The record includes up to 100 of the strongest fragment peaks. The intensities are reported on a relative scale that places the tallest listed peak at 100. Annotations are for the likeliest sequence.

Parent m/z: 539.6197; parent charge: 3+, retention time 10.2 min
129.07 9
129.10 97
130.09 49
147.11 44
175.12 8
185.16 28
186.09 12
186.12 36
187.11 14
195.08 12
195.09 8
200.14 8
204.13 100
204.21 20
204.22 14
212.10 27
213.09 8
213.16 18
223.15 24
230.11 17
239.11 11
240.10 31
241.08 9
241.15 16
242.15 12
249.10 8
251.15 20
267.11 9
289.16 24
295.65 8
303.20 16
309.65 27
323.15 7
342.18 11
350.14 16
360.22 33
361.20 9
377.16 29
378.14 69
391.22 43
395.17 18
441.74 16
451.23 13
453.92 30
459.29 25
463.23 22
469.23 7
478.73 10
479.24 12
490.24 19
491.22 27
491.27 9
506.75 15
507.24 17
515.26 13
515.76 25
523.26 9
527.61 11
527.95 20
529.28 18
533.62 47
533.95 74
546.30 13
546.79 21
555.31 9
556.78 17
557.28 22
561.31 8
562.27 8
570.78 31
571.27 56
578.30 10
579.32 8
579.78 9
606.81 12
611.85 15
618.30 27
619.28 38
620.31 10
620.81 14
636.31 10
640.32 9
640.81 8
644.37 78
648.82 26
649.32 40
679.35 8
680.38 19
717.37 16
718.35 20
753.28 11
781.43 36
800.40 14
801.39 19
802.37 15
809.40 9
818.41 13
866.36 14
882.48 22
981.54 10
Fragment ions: 129.10: y(1)-H2O, 130.09: y(1)-NH3, 147.11: y(1), 186.09: internal GQ, 186.12: y(2)-H2O, 187.11: y(2)-NH3, 195.09: internal HG, 204.13: y(2), 223.15: internal HI-CO, 230.11: a(2), 239.11: internal TH, 240.10: b(2)-H2O, 241.08: b(2)-NH3, 242.15: internal IQ, 249.10: internal EH-H2O, 251.15: internal HI, 267.11: internal EH, 303.20: y(3), 309.65: b(5)-H2O++, 323.15: internal HGQ, 342.18: internal GQVG, 360.22: y(4), 377.16: b(3)-H2O, 378.14: b(3)-NH3, 391.22: y(8)++, 395.17: b(3), 441.74: y(9)++, 453.92: y(13)+++, 459.29: y(5), 478.73: b(8)-NH3++, 490.24: b(4)-H2O, 491.22: b(4)-NH3, 491.27: y(10)++, 506.75: b(9)-H2O++, 507.24: b(9)-NH3++, 515.76: b(9)++, 533.62: prec-H2O+++, 533.95: prec-NH3+++, 546.30: y(11)-H2O++, 546.79: y(11)-NH3++, 555.31: y(11)++, 570.78: b(10)-H2O++, 571.27: b(10)-NH3++, 579.78: b(10)++, 611.85: y(12)++, 618.30: b(5)-H2O, 619.28: b(5)-NH3, 620.31: b(11)-H2O++, 620.81: b(11)-NH3++, 636.31: b(5), 644.37: y(7), 648.82: b(12)-H2O++, 649.32: b(12)-NH3++, 680.38: y(13)++, 717.37: b(6)-H2O, 718.35: b(6)-NH3, 781.43: y(8), 818.41: b(7)-H2O, 882.48: y(9), 981.54: y(10)
Candidates, best first: {"QEHIQVTHGQVGVGK": "99%"}
PTMs: none
Chemical formula: C69H113N23O22
Calculated monoisotopic mass: 1615.8431 Da
Error: -3.6 ppm
From protein: Titin (Ttn, A2ASS6)
Location: 684-698

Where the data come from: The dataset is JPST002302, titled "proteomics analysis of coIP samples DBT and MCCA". The biological source of the sample is Mus musculus. Conditions of this sample: genotype: wild type; treatment: anti-MCCA antibody pull-down. For digestion, trypsin was used. Fragmentation by HCD; spectra measured on Q Exactive.